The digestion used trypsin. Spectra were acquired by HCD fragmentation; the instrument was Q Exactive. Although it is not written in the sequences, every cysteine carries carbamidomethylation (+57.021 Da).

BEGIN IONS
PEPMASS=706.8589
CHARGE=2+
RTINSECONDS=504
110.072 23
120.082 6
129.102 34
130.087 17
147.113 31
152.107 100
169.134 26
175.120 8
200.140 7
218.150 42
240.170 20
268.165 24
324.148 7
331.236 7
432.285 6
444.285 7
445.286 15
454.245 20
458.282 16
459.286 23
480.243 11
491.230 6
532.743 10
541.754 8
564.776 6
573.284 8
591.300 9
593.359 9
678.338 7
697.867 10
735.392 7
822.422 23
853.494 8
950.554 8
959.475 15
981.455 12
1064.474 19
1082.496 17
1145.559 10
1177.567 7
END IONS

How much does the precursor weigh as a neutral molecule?
First m/z − 1.00728, then × 2: 1411.703 Da.

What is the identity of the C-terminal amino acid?
Lysine, i.e. K.

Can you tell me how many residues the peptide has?
Residue count: 12.

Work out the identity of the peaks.
110.072 H immonium; 129.102 y1-H2O; 130.087 y1-NH3; 147.113 y1; 169.134 a1; 200.140 y2-H2O; 218.150 y2; 240.170 a2; 268.165 b2; 324.148 WH internal; 331.236 y3; 432.285 y4; 454.245 b3; 480.243 y9++; 491.230 b8++; 532.743 b9-H2O++; 541.754 b9++; 564.776 y10-NH3++; 573.284 y10++; 591.300 b4; 678.338 b5; 697.867 precursor-H2O++; 735.392 y7; 822.422 y8; 959.475 y9; 981.455 b8; 1064.474 b9-H2O; 1082.496 b9; 1145.559 y10; 1177.567 b10-H2O

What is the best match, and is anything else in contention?
1) K(cr)AWHSSSETIAK	fairly high, 90%